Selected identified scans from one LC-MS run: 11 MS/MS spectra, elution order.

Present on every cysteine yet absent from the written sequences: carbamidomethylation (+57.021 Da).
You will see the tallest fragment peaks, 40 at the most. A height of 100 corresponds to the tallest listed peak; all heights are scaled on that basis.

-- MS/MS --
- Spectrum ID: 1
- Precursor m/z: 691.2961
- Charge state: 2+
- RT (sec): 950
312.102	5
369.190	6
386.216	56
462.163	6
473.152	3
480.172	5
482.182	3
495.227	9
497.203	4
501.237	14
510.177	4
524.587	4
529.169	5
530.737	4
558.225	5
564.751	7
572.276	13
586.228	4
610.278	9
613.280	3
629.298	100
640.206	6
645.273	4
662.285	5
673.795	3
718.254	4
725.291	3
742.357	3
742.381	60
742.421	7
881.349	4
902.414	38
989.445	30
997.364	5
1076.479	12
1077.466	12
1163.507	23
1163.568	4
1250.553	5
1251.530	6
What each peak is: {"369.19": "y3-NH3", "386.22": "y3", "462.16": "b5-H2O", "480.17": "b5", "495.23": "y9 2+", "501.24": "y4", "572.28": "y5", "629.30": "y6", "640.21": "b6", "742.38": "y7", "881.35": "b9", "902.41": "y8", "989.45": "y9", "1076.48": "y10", "1163.51": "y11", "1250.55": "y12"}
ID: MSSSSCIGADPNR
Confidence: very high
Mass error: +1.0 ppm

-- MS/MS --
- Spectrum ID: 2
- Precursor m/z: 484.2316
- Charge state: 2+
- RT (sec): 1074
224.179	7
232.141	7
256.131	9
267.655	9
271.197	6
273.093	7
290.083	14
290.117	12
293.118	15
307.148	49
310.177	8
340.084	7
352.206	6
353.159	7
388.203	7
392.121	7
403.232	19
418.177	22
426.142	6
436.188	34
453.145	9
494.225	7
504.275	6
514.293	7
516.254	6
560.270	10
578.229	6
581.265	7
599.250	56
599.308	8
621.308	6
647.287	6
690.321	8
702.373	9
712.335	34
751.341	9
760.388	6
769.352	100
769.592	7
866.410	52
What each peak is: {"256.13": "b3", "290.08": "int. EC", "290.12": "y2-NH3", "307.15": "y2", "418.18": "y3-H2O", "436.19": "y3", "453.15": "int. YEC", "560.27": "int. PGLYE", "599.25": "y4", "712.34": "y5", "751.34": "y6-H2O", "769.35": "y6", "866.41": "y7"}
ID: TPGLYECK
Confidence: very high
Mass error: +0.6 ppm

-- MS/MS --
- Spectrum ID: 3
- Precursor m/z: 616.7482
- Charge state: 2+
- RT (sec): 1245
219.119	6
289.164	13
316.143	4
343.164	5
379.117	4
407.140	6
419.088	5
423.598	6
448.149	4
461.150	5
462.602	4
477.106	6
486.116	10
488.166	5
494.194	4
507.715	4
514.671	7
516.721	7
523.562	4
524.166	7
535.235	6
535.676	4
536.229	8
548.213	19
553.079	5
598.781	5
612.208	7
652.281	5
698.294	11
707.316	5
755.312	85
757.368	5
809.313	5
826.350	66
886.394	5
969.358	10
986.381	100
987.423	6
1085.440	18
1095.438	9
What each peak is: {"219.12": "a2", "289.16": "y3", "407.14": "b3", "535.24": "y5", "698.29": "y6", "755.31": "y7", "809.31": "y8-NH3", "826.35": "y8", "969.36": "y9-NH3", "986.38": "y9", "1085.44": "y10"}
ID: M[Oxidation]VCAGYMDGGR
Confidence: very high
Mass error: +2.8 ppm

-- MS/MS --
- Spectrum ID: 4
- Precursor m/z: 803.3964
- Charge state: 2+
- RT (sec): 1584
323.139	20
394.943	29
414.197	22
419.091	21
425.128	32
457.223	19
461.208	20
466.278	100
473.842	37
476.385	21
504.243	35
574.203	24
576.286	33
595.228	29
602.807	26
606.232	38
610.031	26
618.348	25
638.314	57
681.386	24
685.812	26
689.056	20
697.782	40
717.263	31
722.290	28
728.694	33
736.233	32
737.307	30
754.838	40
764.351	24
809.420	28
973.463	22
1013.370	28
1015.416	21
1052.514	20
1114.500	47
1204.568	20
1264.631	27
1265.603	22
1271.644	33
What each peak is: {"457.22": "b4", "466.28": "y4", "809.42": "y7", "1052.51": "y9"}
ID: VLEDPENQSQPPPR
Confidence: high
Mass error: -0.7 ppm

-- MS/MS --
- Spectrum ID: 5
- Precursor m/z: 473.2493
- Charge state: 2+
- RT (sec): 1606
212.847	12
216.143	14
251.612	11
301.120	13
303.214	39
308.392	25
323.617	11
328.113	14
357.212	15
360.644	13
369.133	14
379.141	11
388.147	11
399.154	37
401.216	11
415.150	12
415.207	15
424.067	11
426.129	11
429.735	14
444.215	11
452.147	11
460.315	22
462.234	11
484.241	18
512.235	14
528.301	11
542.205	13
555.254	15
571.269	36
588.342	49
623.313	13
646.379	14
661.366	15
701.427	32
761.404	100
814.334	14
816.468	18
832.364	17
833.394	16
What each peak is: {"328.11": "int. PDD", "399.15": "int. PDDA", "415.15": "b4", "429.74": "y8 2+", "460.32": "y4", "512.24": "int. PDDAL", "646.38": "y6", "761.40": "y7"}
ID: SPDDALLSK
Confidence: very high
Mass error: +2.7 ppm

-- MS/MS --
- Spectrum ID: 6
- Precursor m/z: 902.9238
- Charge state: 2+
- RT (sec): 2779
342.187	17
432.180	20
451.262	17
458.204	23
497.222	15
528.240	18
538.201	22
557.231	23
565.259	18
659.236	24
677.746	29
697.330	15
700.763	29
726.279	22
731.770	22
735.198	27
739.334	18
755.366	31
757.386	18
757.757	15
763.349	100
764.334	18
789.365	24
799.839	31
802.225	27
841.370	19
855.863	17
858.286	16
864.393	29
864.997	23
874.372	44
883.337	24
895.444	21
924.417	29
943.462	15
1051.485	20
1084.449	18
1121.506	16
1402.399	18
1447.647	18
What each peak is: {"755.37": "b7", "763.35": "y7", "789.37": "y14 2+", "864.39": "y8", "924.42": "b8-NH3", "1121.51": "y10"}
ID: LNNIDNAWTPSEDSTK
Confidence: high
Mass error: +3.1 ppm

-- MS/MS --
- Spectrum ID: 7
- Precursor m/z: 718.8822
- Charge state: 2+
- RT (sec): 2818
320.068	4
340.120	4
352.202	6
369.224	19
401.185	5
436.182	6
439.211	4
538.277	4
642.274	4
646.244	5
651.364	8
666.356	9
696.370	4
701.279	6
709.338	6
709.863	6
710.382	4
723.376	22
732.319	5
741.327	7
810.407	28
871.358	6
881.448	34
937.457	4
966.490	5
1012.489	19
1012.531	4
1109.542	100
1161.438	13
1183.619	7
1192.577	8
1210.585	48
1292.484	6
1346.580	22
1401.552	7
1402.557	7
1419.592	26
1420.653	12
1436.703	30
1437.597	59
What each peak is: {"352.20": "y3-NH3", "369.22": "y3", "401.19": "int. TPMA", "666.36": "y6", "696.37": "b7-H2O", "723.38": "y7", "810.41": "y8", "881.45": "y9", "1012.49": "y10", "1109.54": "y11", "1192.58": "y12-H2O", "1210.59": "y12"}
ID: LITPMASGPAEPPR
Confidence: very high
Mass error: +0.4 ppm

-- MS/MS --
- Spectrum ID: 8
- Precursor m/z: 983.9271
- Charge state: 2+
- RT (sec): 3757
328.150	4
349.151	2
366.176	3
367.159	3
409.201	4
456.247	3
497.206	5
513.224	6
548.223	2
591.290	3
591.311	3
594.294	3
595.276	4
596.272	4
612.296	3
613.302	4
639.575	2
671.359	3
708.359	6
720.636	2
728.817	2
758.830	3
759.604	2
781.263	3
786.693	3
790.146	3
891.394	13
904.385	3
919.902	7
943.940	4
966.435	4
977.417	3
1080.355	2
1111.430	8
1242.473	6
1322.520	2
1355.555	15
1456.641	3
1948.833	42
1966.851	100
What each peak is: {"328.15": "int. PTE", "366.18": "b4-H2O", "367.16": "b4-NH3", "513.22": "b5", "591.29": "y5", "594.29": "b6-H2O", "595.28": "b6-NH3", "612.30": "b6", "708.36": "b7-NH3", "891.39": "y15 2+", "919.90": "y16 2+", "1111.43": "y9", "1242.47": "y10", "1355.56": "y11", "1966.85": "prec"}
ID: QGPTEVLMEM[Oxidation]EDWSGNK
Confidence: high
Mass error: -2.6 ppm

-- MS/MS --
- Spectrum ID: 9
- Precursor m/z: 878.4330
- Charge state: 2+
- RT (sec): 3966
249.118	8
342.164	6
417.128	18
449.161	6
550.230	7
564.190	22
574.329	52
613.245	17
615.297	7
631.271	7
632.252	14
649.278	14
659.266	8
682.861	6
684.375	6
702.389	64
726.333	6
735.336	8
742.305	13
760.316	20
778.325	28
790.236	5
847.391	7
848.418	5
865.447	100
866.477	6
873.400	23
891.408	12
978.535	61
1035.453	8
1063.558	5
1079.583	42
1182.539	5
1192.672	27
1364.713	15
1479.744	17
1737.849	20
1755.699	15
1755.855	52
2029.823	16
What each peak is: {"449.16": "b4", "564.19": "b5", "574.33": "y5", "659.27": "b6-H2O", "682.86": "y12 2+", "684.38": "y6-H2O", "702.39": "y6", "760.32": "b7-H2O", "778.33": "b7", "848.42": "y7-NH3", "865.45": "y7", "873.40": "b8-H2O", "891.41": "b8", "978.54": "y8", "1079.58": "y9", "1182.54": "b10", "1192.67": "y10", "1364.71": "y12", "1479.74": "y13", "1755.86": "prec"}
ID: FEDGDLTLYQTNAIR
Confidence: very high
Mass error: +2.2 ppm

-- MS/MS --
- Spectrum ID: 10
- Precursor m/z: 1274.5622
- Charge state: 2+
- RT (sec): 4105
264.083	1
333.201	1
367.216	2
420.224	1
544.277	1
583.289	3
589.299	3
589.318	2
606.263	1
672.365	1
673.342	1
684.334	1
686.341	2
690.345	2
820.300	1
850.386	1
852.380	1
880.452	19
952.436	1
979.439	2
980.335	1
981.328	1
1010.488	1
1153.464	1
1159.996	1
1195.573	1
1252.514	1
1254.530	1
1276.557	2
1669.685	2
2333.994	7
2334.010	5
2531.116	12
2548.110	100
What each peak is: {"420.22": "y3", "583.29": "y4", "589.30": "b5", "684.33": "y5", "690.35": "b6", "850.39": "b7", "880.45": "y7", "979.44": "b8", "1195.57": "y10", "1252.51": "b11", "2333.99": "y20", "2548.11": "prec"}
ID: TICTLTCEGDTTDAEPVTYSWK
Confidence: very high
Mass error: -1.8 ppm

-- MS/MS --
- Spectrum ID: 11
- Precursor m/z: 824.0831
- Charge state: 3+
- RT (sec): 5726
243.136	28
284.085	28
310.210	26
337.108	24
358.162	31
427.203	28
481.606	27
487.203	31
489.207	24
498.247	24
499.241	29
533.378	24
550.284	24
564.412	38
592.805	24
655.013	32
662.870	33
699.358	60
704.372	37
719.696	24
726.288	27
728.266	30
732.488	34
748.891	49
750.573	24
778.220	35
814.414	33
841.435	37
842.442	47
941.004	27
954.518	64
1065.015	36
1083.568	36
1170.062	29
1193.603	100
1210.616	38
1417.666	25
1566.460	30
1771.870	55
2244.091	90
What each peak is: {"358.16": "int. LDE", "427.20": "y3", "487.20": "int. LDEE", "498.25": "y4", "699.36": "b6", "841.44": "y7", "954.52": "y8", "1065.02": "y18 2+", "1170.06": "y20-H2O 2+", "1193.60": "y10-NH3", "1210.62": "y10", "1771.87": "y15", "2244.09": "y19"}
ID: ILDEEVFEGDIQQLMIVADHR
Confidence: high
Mass error: +2.6 ppm

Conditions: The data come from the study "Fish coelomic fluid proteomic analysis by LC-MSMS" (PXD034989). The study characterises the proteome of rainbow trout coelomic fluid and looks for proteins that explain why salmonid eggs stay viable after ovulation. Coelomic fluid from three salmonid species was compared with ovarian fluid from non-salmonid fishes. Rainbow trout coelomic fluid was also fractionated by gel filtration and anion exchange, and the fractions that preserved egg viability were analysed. enzyme=trypsin. Acquisition instrument: timsTOF Pro.